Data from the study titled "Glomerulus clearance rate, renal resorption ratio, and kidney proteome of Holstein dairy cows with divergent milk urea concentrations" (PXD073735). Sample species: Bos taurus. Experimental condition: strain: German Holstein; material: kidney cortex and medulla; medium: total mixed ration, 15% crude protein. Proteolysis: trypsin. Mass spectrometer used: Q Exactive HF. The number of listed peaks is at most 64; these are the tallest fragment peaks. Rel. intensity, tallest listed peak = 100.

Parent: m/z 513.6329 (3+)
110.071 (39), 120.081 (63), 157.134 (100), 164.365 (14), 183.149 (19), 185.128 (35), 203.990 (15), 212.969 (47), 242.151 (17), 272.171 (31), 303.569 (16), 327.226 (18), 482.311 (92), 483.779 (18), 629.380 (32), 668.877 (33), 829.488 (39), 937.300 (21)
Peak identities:
* 272.171 = y_2 +PR
* 482.311 = y_4 +PI
* 629.380 = y_5 +F
* 829.488 = y_7 +SL
* 483.779 = y_8^2 +H
* 185.128 = b_2 +AL
* 668.877 = y_11-H2O^2
* 157.134 = a_2
* 242.151 = int. LQ
* 110.071 = imm(H)
* 120.081 = imm(F)
Proposed peptide: ALQLFHSLFPIPR, probability 99%
Modified residues: none
Monoisotopic mass: 1537.8769 Da
Matched intensity: 77%
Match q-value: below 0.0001
Precursor neutral mass: 1537.877 Da
Order taken from the database: A1-L2, Q3-F5, S7-L8, P10-I11, P12-R13